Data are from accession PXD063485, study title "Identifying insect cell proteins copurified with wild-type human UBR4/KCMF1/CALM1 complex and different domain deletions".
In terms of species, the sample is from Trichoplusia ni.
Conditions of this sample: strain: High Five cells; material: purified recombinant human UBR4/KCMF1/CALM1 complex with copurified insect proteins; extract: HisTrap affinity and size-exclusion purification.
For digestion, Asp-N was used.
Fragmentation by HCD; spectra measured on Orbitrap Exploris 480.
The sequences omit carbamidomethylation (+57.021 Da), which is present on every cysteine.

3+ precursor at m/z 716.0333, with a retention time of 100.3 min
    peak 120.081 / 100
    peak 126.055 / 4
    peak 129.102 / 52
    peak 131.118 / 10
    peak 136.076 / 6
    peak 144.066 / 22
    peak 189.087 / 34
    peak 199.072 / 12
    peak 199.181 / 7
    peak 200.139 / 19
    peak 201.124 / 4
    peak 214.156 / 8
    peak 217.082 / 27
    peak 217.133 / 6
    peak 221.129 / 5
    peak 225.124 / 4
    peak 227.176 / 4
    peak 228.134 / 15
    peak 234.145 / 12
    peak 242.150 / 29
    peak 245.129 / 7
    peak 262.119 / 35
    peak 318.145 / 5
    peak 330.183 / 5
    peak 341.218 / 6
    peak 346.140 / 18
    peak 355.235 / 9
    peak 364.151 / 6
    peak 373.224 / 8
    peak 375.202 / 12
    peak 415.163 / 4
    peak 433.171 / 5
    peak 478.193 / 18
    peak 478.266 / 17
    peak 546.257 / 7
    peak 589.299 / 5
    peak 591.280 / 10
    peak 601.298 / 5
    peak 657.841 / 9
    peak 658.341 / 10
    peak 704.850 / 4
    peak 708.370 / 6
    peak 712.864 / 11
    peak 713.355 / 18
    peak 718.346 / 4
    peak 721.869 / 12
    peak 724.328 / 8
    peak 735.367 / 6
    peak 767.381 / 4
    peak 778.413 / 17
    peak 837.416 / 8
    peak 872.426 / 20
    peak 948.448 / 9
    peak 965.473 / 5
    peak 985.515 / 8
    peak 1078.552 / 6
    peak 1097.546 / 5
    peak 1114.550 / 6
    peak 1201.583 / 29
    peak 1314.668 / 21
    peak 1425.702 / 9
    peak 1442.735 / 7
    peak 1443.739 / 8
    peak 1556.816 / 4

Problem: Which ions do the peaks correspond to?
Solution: 234.145 = y2 | 478.266 = y4 | 735.367 = y6 | 872.426 = y7 | 985.515 = y8 | 1114.550 = y9 | 1201.583 = y10 | 601.298 = y10 2+ | 1314.668 = y11 | 657.841 = y11 2+ | 1442.735 = y12 | 721.869 = y12 2+ | 778.413 = y13 2+ | 217.082 = b2 | 364.151 = b3 | 478.193 = b4 | 591.280 = b5 | 589.299 = y5-H2O | 718.346 = y6-NH3 | 1425.702 = y12-NH3 | 712.864 = y12-H2O 2+ | 713.355 = y12-NH3 2+ | 199.072 = b2-H2O | 346.140 = b3-H2O | 189.087 = a2 | 199.181 = internal-II-CO | 200.139 = internal-NI-CO | 201.124 = internal-LS | 214.156 = internal-IQ-CO | 217.133 = internal-PF-CO | 227.176 = internal-II | 228.134 = internal-NI | 242.150 = internal-IQ | 245.129 = internal-PF | 262.119 = internal-FN | 341.218 = internal-NII | 355.235 = internal-IIQ | 373.224 = internal-PFK | 375.202 = internal-FNI | 120.081 = imm F | 658.341 = y11 2+ M+1 | 1443.739 = y12 M+1

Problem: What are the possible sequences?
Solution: DTFNIIQLSEIHQEPFKS - 0.99